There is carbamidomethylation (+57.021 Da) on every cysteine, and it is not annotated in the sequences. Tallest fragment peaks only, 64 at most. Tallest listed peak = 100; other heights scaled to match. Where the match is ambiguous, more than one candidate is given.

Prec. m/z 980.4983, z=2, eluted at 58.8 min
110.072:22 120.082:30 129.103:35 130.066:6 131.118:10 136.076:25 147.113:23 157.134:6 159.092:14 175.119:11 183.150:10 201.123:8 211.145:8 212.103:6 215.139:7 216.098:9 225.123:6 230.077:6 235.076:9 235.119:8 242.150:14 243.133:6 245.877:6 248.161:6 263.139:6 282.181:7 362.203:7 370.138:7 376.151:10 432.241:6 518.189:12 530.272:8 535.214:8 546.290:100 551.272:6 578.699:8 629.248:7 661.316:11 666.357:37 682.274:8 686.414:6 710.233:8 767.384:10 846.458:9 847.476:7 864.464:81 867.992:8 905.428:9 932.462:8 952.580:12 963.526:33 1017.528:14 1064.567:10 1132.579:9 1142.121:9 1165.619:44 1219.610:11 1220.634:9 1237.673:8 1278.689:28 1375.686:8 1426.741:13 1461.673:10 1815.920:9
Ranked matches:
#1 N[Deamidated]GSQFFITTVPTPHLDGK 90%
#2 NGSQ[Deamidated]FFITTVPTPHLDGK 10%
Modified residues: deamidation on N1
Formula: C89H134N22O28
Matched intensity: 43%
Backbone bonds with an ion: 9 of 17
Protein: Peptidyl-prolyl cis-trans isomerase D (PPID, Q08752)
Species: Homo sapiens
Observed mass: 1958.982 Da
Interpreted peaks (top candidate): 110.07 (imm(H)), 120.08 (imm(F)), 129.10 (y1-H2O+), 147.11 (y1+), 370.14 (b4-H2O+), 432.24 (y4+), 518.19 (b5-NH3+), 535.21 (b5+), 666.36 (y6+), 682.27 (b6+), 846.46 (y8-H2O+), 864.46 (y8+), 963.53 (y9+), 1064.57 (y10+), 1165.62 (y11+), 1278.69 (y12+)

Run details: Organism of origin: Homo sapiens. The fragmentation method was HCD.